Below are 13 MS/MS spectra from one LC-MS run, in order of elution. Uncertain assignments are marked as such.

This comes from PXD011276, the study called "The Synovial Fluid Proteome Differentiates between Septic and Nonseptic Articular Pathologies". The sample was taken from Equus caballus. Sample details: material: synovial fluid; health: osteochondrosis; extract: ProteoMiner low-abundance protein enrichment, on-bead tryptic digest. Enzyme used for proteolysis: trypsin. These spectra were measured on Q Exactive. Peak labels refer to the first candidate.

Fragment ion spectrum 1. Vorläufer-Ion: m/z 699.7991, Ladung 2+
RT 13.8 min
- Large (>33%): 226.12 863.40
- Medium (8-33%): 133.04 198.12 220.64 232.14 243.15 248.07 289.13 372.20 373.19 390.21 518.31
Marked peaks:
y2+ +GR: 232.14
y8+: 863.40
b2+ +C(cam)S: 248.07
a1+: 133.04
internal C(cam)K: 289.13
Call: C(cam)SC(cam)KPGYQGEGR, 90%

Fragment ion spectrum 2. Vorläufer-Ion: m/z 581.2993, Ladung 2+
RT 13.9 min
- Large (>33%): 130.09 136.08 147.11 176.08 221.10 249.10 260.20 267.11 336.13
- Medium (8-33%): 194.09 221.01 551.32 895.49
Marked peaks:
y1+ +K: 147.11
y2+ +L: 260.20
y4+ +YQ: 551.32
y7+ +SKE: 895.49
b2+ +EH: 267.11
y1-NH3+: 130.09
b2-H2O+: 249.10
b3-H2O+: 336.13
imm. Y: 136.08
Call: EHSKEYQLK, 99%

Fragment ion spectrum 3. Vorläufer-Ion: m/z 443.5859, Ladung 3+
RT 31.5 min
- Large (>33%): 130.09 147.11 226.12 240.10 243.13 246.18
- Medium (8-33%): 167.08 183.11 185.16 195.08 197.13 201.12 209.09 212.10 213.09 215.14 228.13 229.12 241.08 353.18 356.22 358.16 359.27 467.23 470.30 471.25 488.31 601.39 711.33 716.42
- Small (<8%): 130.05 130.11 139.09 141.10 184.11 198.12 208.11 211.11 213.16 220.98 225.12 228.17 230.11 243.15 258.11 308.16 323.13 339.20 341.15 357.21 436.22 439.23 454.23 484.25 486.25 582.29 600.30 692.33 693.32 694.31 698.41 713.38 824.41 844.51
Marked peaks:
y1+ +K: 147.11
y2+ +V: 246.18
y3+ +L: 359.27
y4+ +E: 488.31
y5+ +L: 601.39
y6+ +D: 716.42
y7+ +K: 844.51
b2+ +QE: 258.11
y1-NH3+: 130.09
y2-H2O+: 228.17
y4-H2O+: 470.30
y6-H2O+: 698.41
b2-H2O+: 240.10
b2-NH3+: 241.08
b3-H2O+: 353.18
b4-H2O+: 467.23
b6-NH3+: 711.33
b7-NH3+: 824.41
a2+: 230.11
internal LV-CO: 185.16
internal DL-CO: 201.12
internal LV: 213.16
internal EL-CO: 215.14
internal EL-H2O: 225.12
internal LN: 228.13
internal DL: 229.12
internal EL: 243.13
internal NK: 243.15
internal LEL: 356.22
internal KDL: 357.21
internal DLE: 358.16
internal DLEL: 471.25
internal KDLE: 486.25
Call: QELNKDLELVK, 99%

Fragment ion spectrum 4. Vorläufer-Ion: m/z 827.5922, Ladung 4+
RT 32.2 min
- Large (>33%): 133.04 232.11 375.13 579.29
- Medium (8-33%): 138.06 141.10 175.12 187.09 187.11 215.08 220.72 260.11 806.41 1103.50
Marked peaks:
y1+ +R: 175.12
y5+: 579.29
y7+ +NL: 806.41
y9+ +C(cam)H: 1103.50
b2+ +C(cam)V: 260.11
b3+ +D: 375.13
a1+: 133.04
a2+: 232.11
Call: C(cam)VDVNEC(cam)ETGMHQC(cam)GEAQVC(cam)HNLPGSYR, 60%; other, 40%

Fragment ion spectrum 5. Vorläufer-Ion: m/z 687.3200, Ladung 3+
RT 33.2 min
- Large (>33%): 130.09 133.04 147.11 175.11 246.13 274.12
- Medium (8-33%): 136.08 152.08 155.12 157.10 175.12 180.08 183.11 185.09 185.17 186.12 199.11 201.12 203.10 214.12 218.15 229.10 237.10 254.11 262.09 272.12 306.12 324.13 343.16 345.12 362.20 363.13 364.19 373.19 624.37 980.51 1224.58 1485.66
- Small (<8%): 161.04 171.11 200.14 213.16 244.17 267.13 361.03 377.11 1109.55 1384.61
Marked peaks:
y1+ +K: 147.11
y2+ +A: 218.15
y4+ +GS: 362.20
y5++ +E: 246.13
y9+: 980.51
y10+ +E: 1109.55
y11+ +D: 1224.58
y12+ +C(cam): 1384.61
y13+ +T: 1485.66
b2+ +TT: 203.10
b3+ +C(cam): 363.13
y1-NH3+: 130.09
y2-H2O+: 200.14
y2-NH3+: 201.12
b2-H2O+: 185.09
b3-H2O+: 345.12
a2+: 175.11
internal LV-CO: 185.17
internal LV: 213.16
internal TC(cam): 262.09
internal C(cam)L: 274.12
internal C(cam)LV: 373.19
internal TC(cam)D: 377.11
imm. C(cam): 133.04
imm. Y: 136.08
Call: TTC(cam)LVTC(cam)DEGYRLEGSAK, 99%

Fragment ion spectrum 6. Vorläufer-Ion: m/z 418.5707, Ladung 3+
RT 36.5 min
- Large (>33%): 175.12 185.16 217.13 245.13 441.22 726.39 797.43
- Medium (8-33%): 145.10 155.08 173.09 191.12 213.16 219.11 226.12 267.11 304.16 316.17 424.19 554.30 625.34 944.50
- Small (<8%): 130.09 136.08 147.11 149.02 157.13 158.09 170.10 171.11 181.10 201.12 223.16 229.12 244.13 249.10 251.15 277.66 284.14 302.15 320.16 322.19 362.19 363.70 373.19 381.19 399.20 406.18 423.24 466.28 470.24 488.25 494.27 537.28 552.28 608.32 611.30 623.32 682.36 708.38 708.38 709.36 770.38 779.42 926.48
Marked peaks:
y1+ +R: 175.12
y2+ +E: 304.16
y3+ +H: 441.22
y4+ +L: 554.30
y4++: 277.66
y5+ +A: 625.34
y6+ +T: 726.39
y6++: 363.70
y7+ +A: 797.43
y8+ +F: 944.50
b2+ +LV: 213.16
y1-NH3+: 158.09
y3-NH3+: 424.19
y4-NH3+: 537.28
y5-NH3+: 608.32
y6-H2O+: 708.38
y6-NH3+: 709.36
y7-H2O+: 779.42
y8-H2O+: 926.48
a2+: 185.16
internal AT-CO: 145.10
internal AT-H2O: 155.08
internal AT: 173.09
internal FA-CO: 191.12
internal PF-CO: 217.13
internal FA: 219.11
internal LH-CO: 223.16
internal ATA-H2O: 226.12
internal ATA: 244.13
internal PF: 245.13
internal HE-H2O: 249.10
internal LH: 251.15
internal HE: 267.11
internal FAT-H2O: 302.15
internal PFA: 316.17
internal FAT: 320.16
internal ALH: 322.19
internal TALH: 423.24
internal PFATA: 488.25
Call: LVPFATALHER, 99%

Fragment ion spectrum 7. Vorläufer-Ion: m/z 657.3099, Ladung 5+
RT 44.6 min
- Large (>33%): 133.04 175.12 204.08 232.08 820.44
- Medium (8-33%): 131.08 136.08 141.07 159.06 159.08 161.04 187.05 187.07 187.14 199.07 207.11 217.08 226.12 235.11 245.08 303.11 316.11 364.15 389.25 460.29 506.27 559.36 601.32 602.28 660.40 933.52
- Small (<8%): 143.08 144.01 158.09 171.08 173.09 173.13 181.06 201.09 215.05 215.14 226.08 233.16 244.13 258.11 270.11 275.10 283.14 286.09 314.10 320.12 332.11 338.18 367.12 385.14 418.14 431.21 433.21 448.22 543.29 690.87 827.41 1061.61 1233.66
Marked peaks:
y1+ +R: 175.12
y3+ +TL: 389.25
y4+ +A: 460.29
y5+ +V: 559.36
y6+ +T: 660.40
y7+ +C(cam): 820.44
y8+ +L: 933.52
y9+ +K: 1061.61
y11+ +GD: 1233.66
y12++ +F: 690.87
b2+ +C(cam)A: 232.08
b3+ +A: 303.11
b4+ +D: 418.14
y1-NH3+: 158.09
a1+: 133.04
a2+: 204.08
internal SA-CO: 131.08
internal SA-H2O: 141.07
internal AA: 143.08
internal SA: 159.08
internal AT: 173.09
internal AD: 187.07
internal TL-CO: 187.14
internal ES-H2O: 199.07
internal AE: 201.09
internal TL: 215.14
internal ES: 217.08
internal DK: 244.13
internal DE: 245.08
internal AAD: 258.11
internal DES-H2O: 314.10
internal ADE: 316.11
internal FGD: 320.12
internal DES: 332.11
internal SLH: 338.18
internal LFGD: 433.21
internal FGDK: 448.22
Call: C(cam)AADESAENC(cam)DKSLHTLFGDKLC(cam)TVATLR, 90%

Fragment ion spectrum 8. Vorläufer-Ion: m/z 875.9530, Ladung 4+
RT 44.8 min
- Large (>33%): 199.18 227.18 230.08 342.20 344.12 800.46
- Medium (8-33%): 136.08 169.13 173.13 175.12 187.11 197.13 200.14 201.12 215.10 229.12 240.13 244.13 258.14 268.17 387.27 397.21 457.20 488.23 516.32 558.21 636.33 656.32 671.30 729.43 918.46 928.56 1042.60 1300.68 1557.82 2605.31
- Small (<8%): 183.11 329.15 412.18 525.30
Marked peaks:
y1+ +R: 175.12
y3+ +VI: 387.27
y4+ +E: 516.32
y6+ +NV: 729.43
y7+ +A: 800.46
y8+ +K: 928.56
y9+ +N: 1042.60
y11+ +EE: 1300.68
y14+ +GTV: 1557.82
b2+ +IL: 227.18
b3+ +D: 342.20
a2+: 199.18
internal PV-CO: 169.13
internal TV-CO: 173.13
internal TV-H2O: 183.11
internal DV-CO: 187.11
internal PV: 197.13
internal KA: 200.14
internal TV: 201.12
internal DV: 215.10
internal LD: 229.12
internal ND: 230.08
internal EK-H2O: 240.13
internal EK: 258.14
internal PVA: 268.17
internal DVN: 329.15
internal NDN: 344.12
internal PVAE: 397.21
internal NDNI: 457.20
internal EKET: 488.23
internal PVAEK: 525.30
imm. Y: 136.08
Call: ILDVNDNIPVAEKETYEGTVEENKANVEVIR, 90%

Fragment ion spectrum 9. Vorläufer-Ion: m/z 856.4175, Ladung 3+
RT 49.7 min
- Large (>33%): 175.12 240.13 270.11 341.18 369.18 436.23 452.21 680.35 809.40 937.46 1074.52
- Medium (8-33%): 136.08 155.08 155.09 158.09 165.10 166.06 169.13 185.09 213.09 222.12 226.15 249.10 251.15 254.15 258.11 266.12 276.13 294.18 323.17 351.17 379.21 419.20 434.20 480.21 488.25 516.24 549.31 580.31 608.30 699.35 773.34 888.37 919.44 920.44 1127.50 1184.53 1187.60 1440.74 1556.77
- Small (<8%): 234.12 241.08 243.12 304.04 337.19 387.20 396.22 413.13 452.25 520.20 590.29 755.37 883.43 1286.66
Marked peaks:
y1+ +R: 175.12
y3+ +GF: 379.21
y4+ +G: 436.23
y5+ +I: 549.31
y6+ +M: 680.35
y7+ +E: 809.40
y8+ +Q: 937.46
y9+ +H: 1074.52
y10+ +I: 1187.60
y11+ +V: 1286.66
y13+ +GP: 1440.74
b2+ +(pyro)-QK: 240.13
b3+ +P: 337.19
b4+ +D: 452.21
b6+ +GV: 608.30
b7+ +F: 755.37
b8+ +Q: 883.43
b10+ +ED: 1127.50
b11+ +G: 1184.53
y1-NH3+: 158.09
y4-NH3+: 419.20
y8-H2O+: 919.44
y8-NH3+: 920.44
b2-H2O+: 222.12
b4-H2O+: 434.20
b6-H2O+: 590.29
a6+: 580.31
internal GP: 155.08
internal PD-CO: 185.09
internal PD: 213.09
internal KP: 226.15
internal IH: 251.15
internal GPV: 254.15
internal QE: 258.11
internal HQ: 266.12
internal PDG: 270.11
internal FQ: 276.13
internal KPD: 341.18
internal PDGV: 369.18
internal PDGVF: 516.24
internal FQED: 520.20
Call: (pyro)-QKPDGVFQEDGPVIHQEMIGGFR, 99%

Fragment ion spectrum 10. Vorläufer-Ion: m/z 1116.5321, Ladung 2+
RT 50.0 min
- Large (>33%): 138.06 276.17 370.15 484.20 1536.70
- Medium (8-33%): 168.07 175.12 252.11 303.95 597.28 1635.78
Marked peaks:
y1+ +R: 175.12
y2+ +T: 276.17
y14+: 1536.70
y15+ +V: 1635.78
b3+ +TMH: 370.15
b4+ +N: 484.20
b5+ +L: 597.28
internal HN: 252.11
Call: TMHNLVSENMLC(cam)AGILGDTR, 90%

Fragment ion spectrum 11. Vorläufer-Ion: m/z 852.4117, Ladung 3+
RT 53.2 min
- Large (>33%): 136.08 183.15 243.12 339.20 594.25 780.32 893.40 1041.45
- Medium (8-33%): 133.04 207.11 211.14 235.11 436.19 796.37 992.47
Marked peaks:
y3+ +C(cam)EK: 436.19
y5+ +GT: 594.25
y7+ +GE: 780.32
y8+ +L: 893.40
y9+ +V: 992.47
b9+: 1041.45
a1+: 133.04
internal LP-CO: 183.15
internal LP: 211.14
internal PLQ: 339.20
imm. Y: 136.08
Call: C(cam)YPHPGSELPLQALVLGEGTC(cam)EK, 90%

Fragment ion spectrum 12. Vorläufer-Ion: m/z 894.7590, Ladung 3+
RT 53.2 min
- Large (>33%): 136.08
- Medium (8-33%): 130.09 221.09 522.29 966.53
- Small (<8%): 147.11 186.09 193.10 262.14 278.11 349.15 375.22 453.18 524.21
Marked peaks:
y1+ +K: 147.11
y2+ +D: 262.14
y3+ +L: 375.22
y4+ +F: 522.29
y8+: 966.53
b2+ +YG: 221.09
y1-NH3+: 130.09
a2+: 193.10
internal NA: 186.09
internal YN: 278.11
internal YNA: 349.15
imm. Y: 136.08
Call: YGYNAYQSFQTQQHPSFLFLDK, 90%

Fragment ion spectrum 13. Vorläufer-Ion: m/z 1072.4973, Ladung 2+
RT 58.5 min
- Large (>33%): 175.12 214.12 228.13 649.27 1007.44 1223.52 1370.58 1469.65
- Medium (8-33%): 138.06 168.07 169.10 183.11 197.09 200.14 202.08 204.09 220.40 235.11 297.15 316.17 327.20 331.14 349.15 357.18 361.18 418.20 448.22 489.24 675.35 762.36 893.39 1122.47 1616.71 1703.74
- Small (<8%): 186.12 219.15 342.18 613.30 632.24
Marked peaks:
y1+ +R: 175.12
y3+ +GE: 361.18
y4+ +G: 418.20
y5+ +A: 489.24
y6+ +C(cam): 649.27
y7+ +I: 762.36
y8+ +M: 893.39
y9+ +N: 1007.44
y10+ +D: 1122.47
y11+ +T: 1223.52
y12+ +F: 1370.58
y13+ +V: 1469.65
y14+ +F: 1616.71
y15+ +S: 1703.74
b2+ +VN: 214.12
b3+ +I: 327.20
b6+ +NSF: 675.35
y6-NH3+: 632.24
b2-NH3+: 197.09
a2+: 186.12
internal NI-CO: 200.14
internal NS: 202.08
internal NI: 228.13
internal SF: 235.11
internal NSF-H2O: 331.14
internal NIN: 342.18
internal NSF: 349.15
internal NSFV: 448.22
Call: VNINSFVFTDNMIC(cam)AGGER, 99%